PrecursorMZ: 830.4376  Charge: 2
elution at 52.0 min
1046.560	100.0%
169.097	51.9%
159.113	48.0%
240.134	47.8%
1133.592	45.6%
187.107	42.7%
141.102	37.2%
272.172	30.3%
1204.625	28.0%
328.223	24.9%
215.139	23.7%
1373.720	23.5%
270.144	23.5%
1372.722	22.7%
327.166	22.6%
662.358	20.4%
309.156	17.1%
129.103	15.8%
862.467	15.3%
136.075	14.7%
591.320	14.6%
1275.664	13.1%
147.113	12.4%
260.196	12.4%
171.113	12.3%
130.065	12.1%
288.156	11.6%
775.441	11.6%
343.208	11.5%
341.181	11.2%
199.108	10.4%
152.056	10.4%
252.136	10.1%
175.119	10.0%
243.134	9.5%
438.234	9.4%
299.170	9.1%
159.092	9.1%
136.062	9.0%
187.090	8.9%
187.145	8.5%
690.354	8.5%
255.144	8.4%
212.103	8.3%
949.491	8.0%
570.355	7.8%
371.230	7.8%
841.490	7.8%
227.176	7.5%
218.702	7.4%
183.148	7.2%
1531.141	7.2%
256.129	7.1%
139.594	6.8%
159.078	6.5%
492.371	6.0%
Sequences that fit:
- SVTPAASPSSLATFAPR, almost certain
Modifications: none | Bond coverage: 13 of 16 | From protein: Uncharacterized protein (PROFUN_00855, A0A2P6P050) | Location: 1755-1771
Interpreted peaks: int. AS (159.078), a2 (159.113), b2-18 (169.097), int. TP-28 (171.113), y1 (175.119), b2 (187.107), int. TP (199.108), int. PAA (240.134), y2-17 (255.144), int. ASP (256.129), b3-18 (270.144), y2 (272.172), b3 (288.156), int. PAAS (327.166), int. TPAA (341.181), y3 (343.208), b5-18 (438.234), y5 (591.320), y6 (662.358), y7 (775.441), y8 (862.467), y10 (1046.560), y11 (1133.592), y12 (1204.625), y13 (1275.664), y14 (1372.722), y14 isotope (1373.720)

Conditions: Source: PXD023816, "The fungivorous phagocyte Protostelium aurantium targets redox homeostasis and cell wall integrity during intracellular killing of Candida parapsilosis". Species in the dataset: Lodderomyces parapsilosis and Planoprotostelium fungivorum. Sample details: material: amoeba trophozoite cytoplasmic granules; medium: 2 mM phosphate buffer with Candida parapsilosis as food; extract: 2% acetic acid extract of membrane pellet, 10 kDa concentrated. The peptides come from proteins digested with trypsin. The spectra were recorded on Q Exactive HF.